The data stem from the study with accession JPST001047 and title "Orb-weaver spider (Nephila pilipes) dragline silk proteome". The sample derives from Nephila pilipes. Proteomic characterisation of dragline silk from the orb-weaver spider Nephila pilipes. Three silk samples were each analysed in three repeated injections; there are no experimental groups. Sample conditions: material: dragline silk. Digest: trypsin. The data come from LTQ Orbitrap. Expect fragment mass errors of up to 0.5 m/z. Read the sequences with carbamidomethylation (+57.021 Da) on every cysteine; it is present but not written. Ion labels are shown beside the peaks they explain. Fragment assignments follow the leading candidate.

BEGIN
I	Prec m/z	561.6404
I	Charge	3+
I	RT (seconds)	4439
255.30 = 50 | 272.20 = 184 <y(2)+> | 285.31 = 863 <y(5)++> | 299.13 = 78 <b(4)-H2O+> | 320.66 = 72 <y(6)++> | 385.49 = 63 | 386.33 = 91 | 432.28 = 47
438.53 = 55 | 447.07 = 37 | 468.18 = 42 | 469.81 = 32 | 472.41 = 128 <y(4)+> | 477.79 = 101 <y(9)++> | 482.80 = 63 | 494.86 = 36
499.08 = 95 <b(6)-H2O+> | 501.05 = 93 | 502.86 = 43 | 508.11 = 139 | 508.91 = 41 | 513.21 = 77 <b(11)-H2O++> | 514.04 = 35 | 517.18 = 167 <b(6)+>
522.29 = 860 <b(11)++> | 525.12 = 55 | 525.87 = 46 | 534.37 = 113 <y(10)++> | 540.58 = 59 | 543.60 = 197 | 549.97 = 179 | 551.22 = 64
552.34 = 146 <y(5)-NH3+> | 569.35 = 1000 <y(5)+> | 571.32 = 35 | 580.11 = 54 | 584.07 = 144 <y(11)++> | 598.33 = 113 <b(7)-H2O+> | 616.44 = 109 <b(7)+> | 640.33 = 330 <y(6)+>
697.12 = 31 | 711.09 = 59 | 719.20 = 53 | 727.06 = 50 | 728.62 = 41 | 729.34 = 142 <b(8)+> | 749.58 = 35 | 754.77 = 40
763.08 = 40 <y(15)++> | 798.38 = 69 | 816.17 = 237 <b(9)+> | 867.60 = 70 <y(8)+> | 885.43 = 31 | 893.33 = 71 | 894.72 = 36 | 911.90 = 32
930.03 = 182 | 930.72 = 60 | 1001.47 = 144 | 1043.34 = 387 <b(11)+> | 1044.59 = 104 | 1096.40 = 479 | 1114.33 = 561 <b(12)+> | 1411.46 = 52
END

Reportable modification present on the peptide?
No modification to report.

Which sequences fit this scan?
SASAAEVISNLAPSIPR, 99%